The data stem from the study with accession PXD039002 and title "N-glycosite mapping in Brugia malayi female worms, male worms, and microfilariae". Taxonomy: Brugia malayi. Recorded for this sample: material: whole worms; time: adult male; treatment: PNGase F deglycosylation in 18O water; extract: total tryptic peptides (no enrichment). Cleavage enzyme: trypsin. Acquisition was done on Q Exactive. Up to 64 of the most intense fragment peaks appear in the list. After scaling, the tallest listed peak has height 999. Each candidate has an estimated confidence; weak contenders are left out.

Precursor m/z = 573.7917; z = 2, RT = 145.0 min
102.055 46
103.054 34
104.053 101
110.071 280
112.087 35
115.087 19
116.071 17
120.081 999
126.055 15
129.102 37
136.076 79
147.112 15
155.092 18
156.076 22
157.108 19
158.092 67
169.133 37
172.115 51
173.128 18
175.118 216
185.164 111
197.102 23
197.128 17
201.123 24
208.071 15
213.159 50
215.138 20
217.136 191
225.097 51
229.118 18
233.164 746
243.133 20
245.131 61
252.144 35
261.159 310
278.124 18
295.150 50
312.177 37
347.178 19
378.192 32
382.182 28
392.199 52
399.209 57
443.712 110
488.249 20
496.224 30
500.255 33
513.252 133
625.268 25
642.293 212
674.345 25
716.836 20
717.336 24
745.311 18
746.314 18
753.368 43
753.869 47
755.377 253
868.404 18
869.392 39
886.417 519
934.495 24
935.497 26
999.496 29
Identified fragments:
- y1, 175.118
- y2, 312.177
- y3, 399.209
- y4, 513.252
- y5, 642.293
- y6, 755.377
- y6^2+, 378.192
- y7, 886.417
- y7^2+, 443.712
- y8, 999.496
- y8^2+, 500.255
- b2, 261.159
- b3, 392.199
- y1-18, 157.108
- y1-17, 158.092
- y2-17, 295.150
- y3-17, 382.182
- y4-17, 496.224
- y5-17, 625.268
- y7-18, 868.404
- y7-17, 869.392
- a2, 233.164
- int(SH-28), 197.102
- int(LE-28), 215.138
- int(IM-28), 217.136
- int(SH), 225.097
- int(LE), 243.133
- int(IM), 245.131
- E immonium, 102.055
- M immonium, 104.053
- H immonium, 110.071
- R-17 immonium, 112.087
- F immonium, 120.081
Putative peptide: FIMLENSHR, probability 0.99
Formula: C50H79N15O14S | Calculated monoisotopic mass: 1145.5652 Da | Intensity explained: 84% | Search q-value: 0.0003 | Species: Brugia malayi | Neutral mass: 1145.569 Da | Order not shown by the fragments: none